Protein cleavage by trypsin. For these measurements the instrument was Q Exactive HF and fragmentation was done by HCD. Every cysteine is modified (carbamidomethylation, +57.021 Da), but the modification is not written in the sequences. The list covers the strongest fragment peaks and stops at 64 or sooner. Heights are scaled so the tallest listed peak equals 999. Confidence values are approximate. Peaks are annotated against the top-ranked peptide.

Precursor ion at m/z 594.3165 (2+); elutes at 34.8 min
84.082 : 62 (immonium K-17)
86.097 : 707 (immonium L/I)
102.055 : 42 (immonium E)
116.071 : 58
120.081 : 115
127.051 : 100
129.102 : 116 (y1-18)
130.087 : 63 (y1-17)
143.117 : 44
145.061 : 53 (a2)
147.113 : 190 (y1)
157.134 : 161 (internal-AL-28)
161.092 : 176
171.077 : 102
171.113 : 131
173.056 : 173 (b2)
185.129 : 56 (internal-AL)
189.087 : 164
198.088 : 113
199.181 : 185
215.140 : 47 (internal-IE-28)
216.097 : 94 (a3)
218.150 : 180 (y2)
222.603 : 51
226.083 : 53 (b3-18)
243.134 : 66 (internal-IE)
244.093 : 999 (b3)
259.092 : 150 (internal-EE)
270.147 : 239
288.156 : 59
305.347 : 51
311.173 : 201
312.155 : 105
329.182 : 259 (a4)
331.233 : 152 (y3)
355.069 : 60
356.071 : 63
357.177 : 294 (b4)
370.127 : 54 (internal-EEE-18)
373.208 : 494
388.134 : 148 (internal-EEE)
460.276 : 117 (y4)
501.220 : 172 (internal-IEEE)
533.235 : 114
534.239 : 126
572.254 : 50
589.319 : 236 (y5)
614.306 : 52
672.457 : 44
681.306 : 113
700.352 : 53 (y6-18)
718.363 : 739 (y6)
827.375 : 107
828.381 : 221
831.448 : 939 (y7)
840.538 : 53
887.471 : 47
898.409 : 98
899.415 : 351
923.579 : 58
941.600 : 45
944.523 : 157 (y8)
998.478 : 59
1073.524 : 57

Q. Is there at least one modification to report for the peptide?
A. Negative.

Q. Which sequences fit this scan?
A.
1) GDALIEEELAK (90%)

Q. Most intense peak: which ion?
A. The signal at m/z 244.093 is annotated b3: the first 3 residues (GDA), charge 1+.